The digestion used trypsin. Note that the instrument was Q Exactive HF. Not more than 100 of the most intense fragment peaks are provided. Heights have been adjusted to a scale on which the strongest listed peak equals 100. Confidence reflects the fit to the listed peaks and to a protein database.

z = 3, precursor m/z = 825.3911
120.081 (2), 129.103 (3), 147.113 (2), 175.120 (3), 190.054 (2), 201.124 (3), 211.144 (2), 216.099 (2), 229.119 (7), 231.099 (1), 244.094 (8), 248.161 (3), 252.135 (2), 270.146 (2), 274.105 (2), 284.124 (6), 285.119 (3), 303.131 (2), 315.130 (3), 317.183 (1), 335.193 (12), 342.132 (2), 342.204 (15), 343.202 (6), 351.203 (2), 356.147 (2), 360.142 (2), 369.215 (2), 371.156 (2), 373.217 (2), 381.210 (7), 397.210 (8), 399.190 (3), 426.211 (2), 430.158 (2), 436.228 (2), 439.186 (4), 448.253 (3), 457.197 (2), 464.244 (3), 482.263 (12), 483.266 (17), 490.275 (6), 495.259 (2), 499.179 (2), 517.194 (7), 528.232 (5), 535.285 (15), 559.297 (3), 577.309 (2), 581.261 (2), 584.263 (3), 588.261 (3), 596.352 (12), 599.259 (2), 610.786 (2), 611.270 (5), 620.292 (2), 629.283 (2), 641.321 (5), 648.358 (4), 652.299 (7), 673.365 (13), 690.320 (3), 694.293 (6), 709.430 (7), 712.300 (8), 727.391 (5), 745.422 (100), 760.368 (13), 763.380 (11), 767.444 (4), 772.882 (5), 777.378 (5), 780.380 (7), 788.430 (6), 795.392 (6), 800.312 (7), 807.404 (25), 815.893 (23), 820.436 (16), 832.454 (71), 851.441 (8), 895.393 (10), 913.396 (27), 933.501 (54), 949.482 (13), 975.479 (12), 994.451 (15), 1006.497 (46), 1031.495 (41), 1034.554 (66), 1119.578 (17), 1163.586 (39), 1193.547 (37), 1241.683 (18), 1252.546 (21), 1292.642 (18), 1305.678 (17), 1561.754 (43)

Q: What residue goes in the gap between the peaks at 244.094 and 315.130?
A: Delta = 71.036; match: alanine (A) (residue mass 71.037).

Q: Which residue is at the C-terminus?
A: R, arginine.

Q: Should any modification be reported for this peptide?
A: No, none.

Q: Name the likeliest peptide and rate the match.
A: DQADSPGELPATEETTSPISSVSR
Estimated confidence: confident

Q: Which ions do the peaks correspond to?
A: {"y1": 175.120, "int. IS": 201.124, "int. LP": 211.144, "a2": 216.099, "int. TE": 231.099, "b2": 244.094, "int. PAT-H2O": 252.135, "int. PAT": 270.146, "int. ADS": 274.105, "int. PGE": 284.124, "b3": 315.130, "int. TEE-H2O": 342.132, "int. TEE": 360.142, "int. ADSP": 371.156, "y7++": 373.217, "int. PGEL": 397.210, "int. PATE": 399.190, "b4": 430.158, "y4": 448.253, "b5-H2O": 499.179, "b5": 517.194, "int. PATEE": 528.232, "y5": 535.285, "int. PATEET": 629.283, "y6": 648.358, "y7": 745.422, "y15-NH3++": 772.882, "b8": 800.312, "y8": 832.454, "b9-H2O": 895.393, "b9": 913.396, "y9": 933.501, "y10": 1034.554, "y11": 1163.586, "y12": 1292.642, "y15": 1561.754}
Probably co-isolated: VDDDSLGEFPVTNSR [z=2] - y6 673.365, y7 820.436, y8 949.482, y9 1006.497, y10 1119.578